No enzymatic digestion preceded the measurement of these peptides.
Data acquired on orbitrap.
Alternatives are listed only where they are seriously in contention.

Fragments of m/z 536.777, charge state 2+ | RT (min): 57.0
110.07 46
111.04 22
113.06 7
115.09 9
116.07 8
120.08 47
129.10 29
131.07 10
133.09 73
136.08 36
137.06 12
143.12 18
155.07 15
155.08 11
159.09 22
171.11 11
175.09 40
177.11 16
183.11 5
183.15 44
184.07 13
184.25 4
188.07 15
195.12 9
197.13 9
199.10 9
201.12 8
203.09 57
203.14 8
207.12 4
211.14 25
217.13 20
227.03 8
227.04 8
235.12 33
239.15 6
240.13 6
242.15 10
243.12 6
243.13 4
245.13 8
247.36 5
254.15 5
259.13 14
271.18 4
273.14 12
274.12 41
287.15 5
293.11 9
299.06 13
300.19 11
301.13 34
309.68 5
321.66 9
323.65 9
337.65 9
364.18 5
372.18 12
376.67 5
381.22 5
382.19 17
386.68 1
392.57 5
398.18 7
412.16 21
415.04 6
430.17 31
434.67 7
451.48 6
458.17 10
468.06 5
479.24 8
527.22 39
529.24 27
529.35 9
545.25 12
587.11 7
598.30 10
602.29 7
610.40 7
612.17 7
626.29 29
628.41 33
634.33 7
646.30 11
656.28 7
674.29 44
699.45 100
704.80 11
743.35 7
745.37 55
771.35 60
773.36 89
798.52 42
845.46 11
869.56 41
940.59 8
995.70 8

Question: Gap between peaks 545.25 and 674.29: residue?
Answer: Gap 129.04: glutamate (E), residue mass 129.04.

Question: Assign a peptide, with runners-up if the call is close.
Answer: FPHYEVPLA (near certain)

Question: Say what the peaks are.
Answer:
110.07 → imm(H)
120.08 → imm(F)
136.08 → imm(Y)
203.14 → y2
217.13 → a2
245.13 → b2
300.19 → y3
337.65 → b5++
364.18 → b3-H2O
382.19 → b3
398.18 → PHY internal
412.16 → HYE-H2O internal
430.17 → HYE internal
527.22 → PHYE internal
529.24 → HYEV internal
545.25 → b4
626.29 → PHYEV internal
646.30 → a5
656.28 → b5-H2O
674.29 → b5
745.37 → a6
773.36 → b6

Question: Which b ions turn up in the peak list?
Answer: b2, b3, b4, b5 and b6.

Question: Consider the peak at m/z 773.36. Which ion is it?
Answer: m/z 773.36 is identified as b6, representing the first 6 residues (FPHYEV), charge 1+.

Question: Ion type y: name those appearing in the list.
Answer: y2 and y3.